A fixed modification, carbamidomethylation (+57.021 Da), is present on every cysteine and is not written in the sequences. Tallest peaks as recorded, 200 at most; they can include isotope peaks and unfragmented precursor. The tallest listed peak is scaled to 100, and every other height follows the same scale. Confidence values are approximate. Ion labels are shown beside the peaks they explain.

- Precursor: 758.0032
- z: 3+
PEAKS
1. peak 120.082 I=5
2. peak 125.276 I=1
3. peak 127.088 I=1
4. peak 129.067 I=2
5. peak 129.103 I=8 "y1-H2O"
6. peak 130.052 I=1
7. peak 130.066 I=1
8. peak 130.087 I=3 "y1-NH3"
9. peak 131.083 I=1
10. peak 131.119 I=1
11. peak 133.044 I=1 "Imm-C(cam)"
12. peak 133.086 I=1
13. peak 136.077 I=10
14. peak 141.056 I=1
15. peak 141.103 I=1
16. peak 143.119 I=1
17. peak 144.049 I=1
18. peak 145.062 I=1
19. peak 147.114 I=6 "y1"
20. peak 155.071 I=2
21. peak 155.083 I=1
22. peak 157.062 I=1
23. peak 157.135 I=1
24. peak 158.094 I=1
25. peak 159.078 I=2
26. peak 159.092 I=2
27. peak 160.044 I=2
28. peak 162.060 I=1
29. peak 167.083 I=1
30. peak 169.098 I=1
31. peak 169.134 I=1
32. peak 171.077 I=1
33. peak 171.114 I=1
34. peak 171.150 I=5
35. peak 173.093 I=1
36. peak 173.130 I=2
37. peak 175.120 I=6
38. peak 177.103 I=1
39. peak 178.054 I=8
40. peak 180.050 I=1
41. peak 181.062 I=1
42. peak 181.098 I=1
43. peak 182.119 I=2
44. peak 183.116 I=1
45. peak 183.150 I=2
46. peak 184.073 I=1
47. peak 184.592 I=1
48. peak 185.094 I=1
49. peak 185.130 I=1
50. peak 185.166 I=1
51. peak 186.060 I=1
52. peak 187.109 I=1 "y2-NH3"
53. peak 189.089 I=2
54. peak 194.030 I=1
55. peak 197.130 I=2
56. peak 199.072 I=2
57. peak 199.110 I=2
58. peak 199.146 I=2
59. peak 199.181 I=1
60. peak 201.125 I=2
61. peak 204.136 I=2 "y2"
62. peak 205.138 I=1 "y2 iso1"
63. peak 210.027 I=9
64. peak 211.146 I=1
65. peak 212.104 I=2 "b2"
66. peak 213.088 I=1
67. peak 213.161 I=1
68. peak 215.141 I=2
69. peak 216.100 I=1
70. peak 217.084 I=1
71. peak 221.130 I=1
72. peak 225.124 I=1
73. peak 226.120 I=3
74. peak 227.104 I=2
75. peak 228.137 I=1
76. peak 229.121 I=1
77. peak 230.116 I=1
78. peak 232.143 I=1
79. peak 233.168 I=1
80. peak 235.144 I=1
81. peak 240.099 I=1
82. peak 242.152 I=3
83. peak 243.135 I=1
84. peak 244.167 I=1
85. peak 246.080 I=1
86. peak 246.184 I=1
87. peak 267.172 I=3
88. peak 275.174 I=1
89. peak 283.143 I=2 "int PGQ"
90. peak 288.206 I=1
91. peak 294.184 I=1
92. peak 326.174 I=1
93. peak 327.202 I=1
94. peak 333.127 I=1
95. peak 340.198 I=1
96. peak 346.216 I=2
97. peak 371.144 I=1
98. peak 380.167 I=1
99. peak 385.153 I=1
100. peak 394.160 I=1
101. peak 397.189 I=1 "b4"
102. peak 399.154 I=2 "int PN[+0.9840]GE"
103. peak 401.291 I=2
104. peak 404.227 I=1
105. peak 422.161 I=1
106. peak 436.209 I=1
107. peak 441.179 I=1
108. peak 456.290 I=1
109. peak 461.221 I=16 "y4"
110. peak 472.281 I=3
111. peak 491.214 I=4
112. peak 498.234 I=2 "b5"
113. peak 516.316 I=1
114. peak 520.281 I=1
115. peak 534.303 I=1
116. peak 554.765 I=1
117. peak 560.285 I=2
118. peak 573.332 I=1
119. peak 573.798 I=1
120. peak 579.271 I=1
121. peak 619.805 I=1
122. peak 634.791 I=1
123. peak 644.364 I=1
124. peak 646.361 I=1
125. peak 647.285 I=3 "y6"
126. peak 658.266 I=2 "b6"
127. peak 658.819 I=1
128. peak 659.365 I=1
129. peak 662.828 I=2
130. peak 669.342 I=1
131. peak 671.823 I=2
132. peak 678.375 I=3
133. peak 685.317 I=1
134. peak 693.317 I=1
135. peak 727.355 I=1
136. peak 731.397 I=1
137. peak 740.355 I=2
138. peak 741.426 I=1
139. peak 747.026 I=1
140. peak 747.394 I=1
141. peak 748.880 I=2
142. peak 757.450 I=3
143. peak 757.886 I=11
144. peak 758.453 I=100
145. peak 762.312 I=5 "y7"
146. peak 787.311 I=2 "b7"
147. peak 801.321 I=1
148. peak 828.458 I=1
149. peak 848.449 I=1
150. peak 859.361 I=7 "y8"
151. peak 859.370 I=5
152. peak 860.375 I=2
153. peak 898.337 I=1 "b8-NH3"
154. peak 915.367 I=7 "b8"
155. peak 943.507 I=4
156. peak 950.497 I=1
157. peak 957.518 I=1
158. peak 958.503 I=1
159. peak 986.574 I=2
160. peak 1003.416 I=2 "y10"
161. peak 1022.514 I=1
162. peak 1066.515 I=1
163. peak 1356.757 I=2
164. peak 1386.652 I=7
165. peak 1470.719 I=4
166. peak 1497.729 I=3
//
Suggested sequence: NPGQTCEQLQLGSPN[+0.9840]GEPCGK
Estimated probability: 99%
Lower-ranked matches: none found
Monoisotopic mass: 2270.9896 Da; Organism: Homo sapiens; Measured neutral mass: 2270.988 Da; Order not fixed by the main ion series: N1-P2, G3-Q4, L9-L11, G12-S13, G16-E17, P18-C19

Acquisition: Organism of origin: Homo sapiens. Sample conditions: strain: Jurkat clone E6-1; material: cells; medium: RPMI-1640 with 10% FBS. Proteolysis: trypsin. Acquisition instrument: Q Exactive. Processing: isotope clusters collapsed and converted to charge 1; other peaks left as measured.